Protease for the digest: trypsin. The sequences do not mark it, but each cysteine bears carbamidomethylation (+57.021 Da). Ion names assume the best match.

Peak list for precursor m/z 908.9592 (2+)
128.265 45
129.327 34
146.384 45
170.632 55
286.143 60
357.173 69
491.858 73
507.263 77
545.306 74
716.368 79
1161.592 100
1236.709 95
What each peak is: 545.31 -> y4+ | 1161.59 -> y10+ | 286.14 -> b3+ | 357.17 -> b4+
Proposed peptides:
1. GEVAEAVSGMLIDLQER	0.90
PTMs: none
Monoisotopic mass: 1815.9037 Da
Explained intensity: 38%
Backbone bonds with an ion: 4 of 16
Measured neutral mass: 1815.904 Da
Order taken from the database: G1-V3, E5-V7, S8-D13, L14-R17